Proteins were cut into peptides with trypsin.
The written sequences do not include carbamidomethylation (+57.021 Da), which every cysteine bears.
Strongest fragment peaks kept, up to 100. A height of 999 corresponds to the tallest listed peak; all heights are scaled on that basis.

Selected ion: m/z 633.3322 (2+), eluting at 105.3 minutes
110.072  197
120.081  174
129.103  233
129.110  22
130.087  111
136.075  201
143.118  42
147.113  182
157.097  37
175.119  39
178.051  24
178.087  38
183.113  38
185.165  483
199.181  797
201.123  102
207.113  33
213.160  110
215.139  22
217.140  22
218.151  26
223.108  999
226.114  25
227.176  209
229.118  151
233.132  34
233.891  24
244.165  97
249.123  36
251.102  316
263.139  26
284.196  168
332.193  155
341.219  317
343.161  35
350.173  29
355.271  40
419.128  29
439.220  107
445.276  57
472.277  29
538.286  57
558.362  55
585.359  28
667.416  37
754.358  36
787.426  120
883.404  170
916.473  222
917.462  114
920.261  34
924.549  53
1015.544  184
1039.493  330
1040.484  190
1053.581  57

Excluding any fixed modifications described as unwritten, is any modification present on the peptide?
No reportable modification.

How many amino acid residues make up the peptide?
Residue count: 11.

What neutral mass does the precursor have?
Subtract 1.00728 from the m/z and multiply the result by 2: 1264.650 Da.

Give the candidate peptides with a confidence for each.
ILGVESEVYEK
Match probability: 0.99

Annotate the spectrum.
129.103: y1-H2O+ | 130.087: y1-NH3+ | 136.075: Y immonium | 147.113: y1+ | 199.181: a2+ | 227.176: b2+ | 284.196: b3+ | 439.220: y3+ | 538.286: y4+ | 754.358: y6+ | 883.404: y7+ | 1039.493: y9+

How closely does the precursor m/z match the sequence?
The calculated value is m/z 633.3348, and the resulting error is -4.1 ppm.

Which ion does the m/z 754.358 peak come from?
m/z 754.358 is y6+: the last 6 residues (SEVYEK), charge 1+.

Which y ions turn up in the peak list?
y1, y3, y4, y6, y7 and y9.

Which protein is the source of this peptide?
RNA polymerase sigma-54 factor (rpoN, P56143, Helicobacter pylori), residues 124 to 134.